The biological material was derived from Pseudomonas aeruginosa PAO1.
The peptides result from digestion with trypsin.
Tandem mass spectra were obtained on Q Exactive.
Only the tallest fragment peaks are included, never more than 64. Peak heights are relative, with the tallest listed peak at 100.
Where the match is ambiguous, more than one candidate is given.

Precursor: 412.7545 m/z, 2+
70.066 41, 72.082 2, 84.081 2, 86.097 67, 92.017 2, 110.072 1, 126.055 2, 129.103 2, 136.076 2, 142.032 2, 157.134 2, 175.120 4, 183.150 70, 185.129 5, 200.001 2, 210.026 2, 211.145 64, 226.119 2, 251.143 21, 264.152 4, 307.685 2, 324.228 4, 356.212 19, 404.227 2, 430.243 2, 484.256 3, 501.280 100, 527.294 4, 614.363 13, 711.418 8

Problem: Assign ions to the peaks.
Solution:
70.066,imm. P
86.097,imm. L/I
175.120,y1+
183.150,a2+
211.145,b2+
226.119,int PQ
251.143,y4++
307.685,y5++
324.228,b3+
356.212,y6++
404.227,y3+
484.256,y4-NH3+
501.280,y4+
614.363,y5+
711.418,y6+

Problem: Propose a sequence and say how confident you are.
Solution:
#1 LPIPQTR (0.99)

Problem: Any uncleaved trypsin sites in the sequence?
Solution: Missed cleavages: none.

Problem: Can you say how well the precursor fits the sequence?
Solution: m/z (calc) = 412.7531; error = +3.5 ppm.